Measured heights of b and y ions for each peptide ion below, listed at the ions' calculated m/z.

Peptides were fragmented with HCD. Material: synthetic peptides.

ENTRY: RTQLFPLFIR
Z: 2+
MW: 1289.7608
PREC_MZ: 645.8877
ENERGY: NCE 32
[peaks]
[175.119]=280 y1
[288.203]=30 y2
[323.687]=20 b5^2
[372.214]=50 b6^2
[386.215]=20 b3
[499.299]=50 b4
[502.290]=10 b8^2
[645.408]=999 y5
[792.477]=50 y6
[856.504]=150 b7
[905.561]=30 y7
[1003.572]=140 b8
[1033.619]=40 y8
[1116.656]=100 b9
[1134.667]=110 y9
//

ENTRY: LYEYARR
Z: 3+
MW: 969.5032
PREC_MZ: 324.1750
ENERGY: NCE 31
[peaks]
[175.119]=290 y1
[201.632]=20 y3^2
[283.164]=310 y4^2
[347.685]=410 y5^2
[402.257]=40 y3
[429.217]=999 y6^2
[565.320]=90 y4
[694.363]=50 y5
//

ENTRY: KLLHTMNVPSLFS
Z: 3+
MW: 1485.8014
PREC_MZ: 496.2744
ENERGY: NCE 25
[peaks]
[106.050]=430 y1
[242.186]=10 b2
[253.118]=470 y2
[355.270]=10 b3
[362.712]=20 b6^2
[419.734]=30 b7^2
[469.268]=240 b8^2
[492.329]=20 b4
[517.794]=100 b9^2
[550.287]=20 y5
[561.310]=649 b10^2
[593.377]=10 b5
[617.852]=999 b11^2
[649.356]=20 y6
[691.387]=260 b12^2
[838.460]=30 b7
[937.529]=200 b8
[1121.614]=50 b10
[1234.698]=30 b11
//

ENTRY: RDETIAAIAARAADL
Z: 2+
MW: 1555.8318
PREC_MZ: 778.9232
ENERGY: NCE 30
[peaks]
[132.102]=10 y1
[247.129]=20 y2
[272.135]=80 b2
[379.196]=10 b7^2
[401.178]=80 b3
[435.738]=20 b8^2
[471.256]=30 b9^2
[502.226]=10 b4
[506.775]=10 b10^2
[584.825]=100 b11^2
[615.310]=20 b5
[616.341]=20 y6
[620.344]=20 b12^2
[655.862]=40 b13^2
[686.347]=20 b6
[687.378]=20 y7
[713.376]=999 b14^2
[757.384]=80 b7
[800.462]=20 y8
[870.468]=50 b8
[871.500]=30 y9
[941.505]=20 b9
[942.537]=40 y10
[1012.542]=20 b10
[1055.621]=20 y11
[1156.668]=50 y12
[1285.711]=30 y13
[1400.738]=20 y14
//

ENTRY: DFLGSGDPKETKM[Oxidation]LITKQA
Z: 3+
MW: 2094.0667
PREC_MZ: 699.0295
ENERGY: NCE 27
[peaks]
[218.114]=113 y2
[263.103]=999 b2
[346.208]=84 y3
[376.187]=197 b3
[410.733]=14 y7^2
[433.208]=70 b4
[447.256]=113 y4
[474.781]=14 y8^2
[520.240]=42 b5
[525.305]=28 y9^2
[560.340]=56 y5
[589.826]=28 y10^2
[673.424]=42 y6
[692.289]=28 b7
[702.400]=506 y12^2
[759.913]=14 y13^2
[788.424]=127 y14^2
[820.460]=56 y7
[831.940]=169 y15^2
[860.451]=859 y16^2
[916.993]=352 y17^2
[939.487]=42 b17^2
//